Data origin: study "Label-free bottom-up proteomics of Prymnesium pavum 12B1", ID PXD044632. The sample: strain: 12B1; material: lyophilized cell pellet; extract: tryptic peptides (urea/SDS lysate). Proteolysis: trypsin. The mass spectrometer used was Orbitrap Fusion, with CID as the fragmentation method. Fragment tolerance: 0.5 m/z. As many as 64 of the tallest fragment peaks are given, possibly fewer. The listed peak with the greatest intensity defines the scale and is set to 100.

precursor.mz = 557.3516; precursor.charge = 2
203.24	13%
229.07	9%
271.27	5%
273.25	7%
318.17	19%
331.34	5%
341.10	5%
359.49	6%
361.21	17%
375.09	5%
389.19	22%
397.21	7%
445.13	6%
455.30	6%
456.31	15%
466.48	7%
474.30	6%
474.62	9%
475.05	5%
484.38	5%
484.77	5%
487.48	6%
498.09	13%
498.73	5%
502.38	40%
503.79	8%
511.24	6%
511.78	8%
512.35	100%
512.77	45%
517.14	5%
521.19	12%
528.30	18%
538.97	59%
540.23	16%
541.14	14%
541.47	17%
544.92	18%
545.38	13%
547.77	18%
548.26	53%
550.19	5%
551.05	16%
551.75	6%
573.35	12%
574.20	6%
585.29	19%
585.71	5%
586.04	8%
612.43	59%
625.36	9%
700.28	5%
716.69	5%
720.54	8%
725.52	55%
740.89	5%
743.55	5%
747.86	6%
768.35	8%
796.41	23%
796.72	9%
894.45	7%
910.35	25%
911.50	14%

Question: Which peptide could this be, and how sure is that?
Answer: FGLALAPILAK 99%

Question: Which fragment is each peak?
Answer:
y3 +LAK: 331.34
y5 +PI: 541.47
y5++: 271.27
y6 +A: 612.43
y7 +L: 725.52
y8 +A: 796.41
y9++ +L: 455.30
b3 +FGL: 318.17
b4 +A: 389.19
b5 +L: 502.38
b6 +A: 573.35
b5-H2O: 484.38
a4: 361.21
a5: 474.30
a6: 545.38
p-H2O++: 548.26
b6 M+1: 574.20

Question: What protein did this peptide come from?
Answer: Uncharacterized protein (AB1Y20_001583, A0AB34KC29), residues 108 to 118.